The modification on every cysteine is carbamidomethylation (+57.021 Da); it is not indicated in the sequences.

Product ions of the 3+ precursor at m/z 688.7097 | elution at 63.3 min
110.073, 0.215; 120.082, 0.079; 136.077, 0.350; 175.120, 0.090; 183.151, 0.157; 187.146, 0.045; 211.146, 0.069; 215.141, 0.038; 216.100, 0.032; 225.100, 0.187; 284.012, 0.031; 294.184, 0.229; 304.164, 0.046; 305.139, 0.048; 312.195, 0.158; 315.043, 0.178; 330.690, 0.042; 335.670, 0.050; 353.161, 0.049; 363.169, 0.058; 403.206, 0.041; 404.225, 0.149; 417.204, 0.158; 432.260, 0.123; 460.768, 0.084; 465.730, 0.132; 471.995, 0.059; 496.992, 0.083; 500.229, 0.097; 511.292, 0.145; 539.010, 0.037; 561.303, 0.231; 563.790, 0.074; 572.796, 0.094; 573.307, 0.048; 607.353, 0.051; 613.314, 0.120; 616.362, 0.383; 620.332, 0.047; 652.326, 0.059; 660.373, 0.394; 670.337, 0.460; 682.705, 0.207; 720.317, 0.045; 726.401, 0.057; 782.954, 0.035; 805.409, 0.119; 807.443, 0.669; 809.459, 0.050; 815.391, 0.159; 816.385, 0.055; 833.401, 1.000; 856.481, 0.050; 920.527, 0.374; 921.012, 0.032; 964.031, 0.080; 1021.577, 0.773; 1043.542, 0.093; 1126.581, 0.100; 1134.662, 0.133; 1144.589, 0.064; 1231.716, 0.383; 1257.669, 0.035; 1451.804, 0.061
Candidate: HSQFIGYPITLFVEKER, probable
Mods: none
Elemental formula: C97H146N24O26
Precursor mass error: +11.3 ppm
Intensity explained: 93%
Backbone bonds with an ion: 16 of 16
Order not shown by the fragments: none
Interpreted peaks: 110.073 -> imm(H), 120.082 -> imm(F), 136.077 -> imm(Y), 175.120 -> y1, 183.151 -> PI-CO internal, 187.146 -> IT-CO internal, 211.146 -> PI internal, 215.141 -> IT internal, 216.100 -> SQ internal, 225.100 -> b2, 294.184 -> PIT-H2O internal, 304.164 -> y2, 312.195 -> PIT internal, 330.690 -> y5^2, 335.670 -> b6^2, 353.161 -> b3, 363.169 -> SQF internal, 404.225 -> y6^2, 417.204 -> b7^2, 432.260 -> y3, 460.768 -> y7^2, 465.730 -> b8^2, 500.229 -> b4, 511.292 -> y8^2, 561.303 -> y4, 563.790 -> b10-H2O^2, 572.796 -> b10^2, 607.353 -> y10-H2O^2, 613.314 -> b5, 616.362 -> y10^2, 620.332 -> b11-H2O^2, 652.326 -> b6-H2O, 660.373 -> y5, 670.337 -> b6, 682.705 -> p-H2O^3, 726.401 -> y12^2, 782.954 -> y13^2, 805.409 -> a7, 807.443 -> y6, 815.391 -> b7-H2O, 833.401 -> b7, 856.481 -> y14^2, 920.527 -> y7, 964.031 -> y16^2, 1021.577 -> y8, 1043.542 -> b9, 1126.581 -> b10-H2O, 1134.662 -> y9, 1144.589 -> b10, 1231.716 -> y10, 1257.669 -> b11, 1451.804 -> y12

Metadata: The sample analysed here came from Homo sapiens. Digestion of the proteins employed trypsin. Fragment ions were generated by HCD.